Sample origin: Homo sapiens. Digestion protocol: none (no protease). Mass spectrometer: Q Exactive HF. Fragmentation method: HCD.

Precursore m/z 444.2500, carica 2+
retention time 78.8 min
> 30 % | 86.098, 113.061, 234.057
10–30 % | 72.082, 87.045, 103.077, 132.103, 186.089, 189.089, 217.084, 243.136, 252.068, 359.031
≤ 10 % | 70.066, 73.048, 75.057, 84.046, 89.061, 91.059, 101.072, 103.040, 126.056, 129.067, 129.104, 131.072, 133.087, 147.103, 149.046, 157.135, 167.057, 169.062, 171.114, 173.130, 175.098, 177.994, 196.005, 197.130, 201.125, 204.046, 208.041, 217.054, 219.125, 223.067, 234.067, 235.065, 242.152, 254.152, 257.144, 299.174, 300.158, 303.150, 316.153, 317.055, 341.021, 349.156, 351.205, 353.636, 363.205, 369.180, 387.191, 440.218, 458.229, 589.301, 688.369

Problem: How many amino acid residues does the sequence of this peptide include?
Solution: Residues: 9.

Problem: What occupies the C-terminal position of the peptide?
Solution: L/I, that is, leucine or isoleucine.

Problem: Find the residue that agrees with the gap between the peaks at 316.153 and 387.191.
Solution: Observed 71.038, residue mass 71.037, matched to alanine (A).

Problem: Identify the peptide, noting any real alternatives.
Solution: SEVAAIGQL
Certainty: secure
Runners-up: none close

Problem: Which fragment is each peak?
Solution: immonium V = 72.082 | immonium E-H2O = 84.046 | immonium L/I = 86.098 | immonium Q = 101.072 | y1 = 132.103 | a2 = 189.089 | b2 = 217.084 | y2-H2O = 242.152 | y2-NH3 = 243.136 | y3-H2O = 299.174 | y3-NH3 = 300.158 | b3 = 316.153 | b4-H2O = 369.180 | b4 = 387.191 | b5-H2O = 440.218 | b5 = 458.229